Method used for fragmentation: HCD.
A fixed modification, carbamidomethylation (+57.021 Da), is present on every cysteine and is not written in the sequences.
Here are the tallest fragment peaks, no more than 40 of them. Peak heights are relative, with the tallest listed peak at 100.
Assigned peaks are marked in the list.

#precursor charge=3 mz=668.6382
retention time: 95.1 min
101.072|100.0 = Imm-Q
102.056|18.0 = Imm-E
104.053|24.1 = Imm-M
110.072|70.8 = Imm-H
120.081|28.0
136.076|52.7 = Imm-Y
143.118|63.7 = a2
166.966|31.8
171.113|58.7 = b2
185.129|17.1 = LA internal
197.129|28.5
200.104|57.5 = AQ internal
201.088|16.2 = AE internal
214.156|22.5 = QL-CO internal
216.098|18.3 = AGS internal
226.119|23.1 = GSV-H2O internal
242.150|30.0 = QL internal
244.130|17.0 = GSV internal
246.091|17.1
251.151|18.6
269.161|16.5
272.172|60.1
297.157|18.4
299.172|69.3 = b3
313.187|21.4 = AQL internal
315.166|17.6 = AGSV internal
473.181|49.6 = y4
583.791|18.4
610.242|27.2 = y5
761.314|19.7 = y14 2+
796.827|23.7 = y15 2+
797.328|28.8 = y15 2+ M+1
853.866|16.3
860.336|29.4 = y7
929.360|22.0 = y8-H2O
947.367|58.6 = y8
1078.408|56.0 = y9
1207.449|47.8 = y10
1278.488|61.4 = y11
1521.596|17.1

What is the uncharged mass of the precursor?
Taking the proton mass 1.00728 off the m/z and then multiplying by 3 gives 2002.893 Da.

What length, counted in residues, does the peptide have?
Number of residues: 19.

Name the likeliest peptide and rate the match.
VAQLAGSVAEMSSYHHGEM (confidence 0.99)

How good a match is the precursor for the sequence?
Computed m/z 668.6365, giving +2.5 ppm error.

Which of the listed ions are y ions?
y4, y5, y7, y8, y9, y10, y11, y14 and y15.

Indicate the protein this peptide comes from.
DNA topoisomerase 2-alpha (TOP2A, P11388), residues 744 to 762.

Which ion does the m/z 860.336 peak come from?
The ion at m/z 860.336 is y7, corresponding to the last 7 residues (SYHHGEM), charge 1+.